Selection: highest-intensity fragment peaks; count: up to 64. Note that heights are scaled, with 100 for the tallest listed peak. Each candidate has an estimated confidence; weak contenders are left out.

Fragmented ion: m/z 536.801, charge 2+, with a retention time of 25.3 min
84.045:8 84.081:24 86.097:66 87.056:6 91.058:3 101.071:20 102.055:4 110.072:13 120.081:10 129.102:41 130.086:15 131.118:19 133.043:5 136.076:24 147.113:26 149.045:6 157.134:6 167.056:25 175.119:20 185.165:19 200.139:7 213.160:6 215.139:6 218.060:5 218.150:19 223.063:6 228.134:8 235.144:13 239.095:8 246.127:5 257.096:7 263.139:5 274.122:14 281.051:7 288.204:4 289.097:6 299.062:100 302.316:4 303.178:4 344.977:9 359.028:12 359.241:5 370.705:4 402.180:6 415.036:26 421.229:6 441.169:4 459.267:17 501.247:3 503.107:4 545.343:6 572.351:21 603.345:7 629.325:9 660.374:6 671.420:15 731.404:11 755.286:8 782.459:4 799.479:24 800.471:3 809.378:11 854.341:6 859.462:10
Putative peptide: LC[+57.0215]QVLGVQR, 0.99
Mods: carbamidomethylation on C2; Elemental formula: C45H81N15O13S; Theoretical neutral mass: 1071.5859 Da; Matched intensity: 28%; Bonds covered: 6 of 8; Protein's organism: Giardia duodenalis; Neutral mass: 1071.587 Da; Order not fixed by the main ion series: L1-C2, G6-V7
Fragment assignments:
84.045:8[imm Q-NH3] 84.081:24[none] 86.097:66[imm L/I] 87.056:6[none] 91.058:3[none] 101.071:20[imm Q] 102.055:4[none] 110.072:13[none] 120.081:10[none] 129.102:41[none] 130.086:15[none] 131.118:19[none] 133.043:5[imm C(cam)] 136.076:24[none] 147.113:26[none] 149.045:6[none] 157.134:6[none] 167.056:25[none] 175.119:20[y1+] 185.165:19[none] 200.139:7[none] 213.160:6[none] 215.139:6[none] 218.060:5[none] 218.150:19[none] 223.063:6[none] 228.134:8[none] 235.144:13[none] 239.095:8[none] 246.127:5[a2+] 257.096:7[none] 263.139:5[none] 274.122:14[b2+] 281.051:7[none] 288.204:4[none] 289.097:6[none] 299.062:100[none] 302.316:4[none] 303.178:4[y2+] 344.977:9[none] 359.028:12[none] 359.241:5[none] 370.705:4[none] 402.180:6[b3+] 415.036:26[none] 421.229:6[none] 441.169:4[none] 459.267:17[y4+] 501.247:3[b4+] 503.107:4[none] 545.343:6[none] 572.351:21[y5+] 603.345:7[none] 629.325:9[none] 660.374:6[none] 671.420:15[y6+] 731.404:11[none] 755.286:8[none] 782.459:4[y7-NH3+] 799.479:24[y7+] 800.471:3[none] 809.378:11[none] 854.341:6[none] 859.462:10[none]

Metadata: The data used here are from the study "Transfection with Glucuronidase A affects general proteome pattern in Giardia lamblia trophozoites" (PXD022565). The sample was obtained from Giardia duodenalis assemblage B. Recorded for this sample: strain: WBC6; material: trophozoites; genotype: wild type (untransfected); medium: modified TYI-S-33. Digestion of the proteins employed trypsin. Instrument used: Q Exactive HF. Fragmentation used: HCD.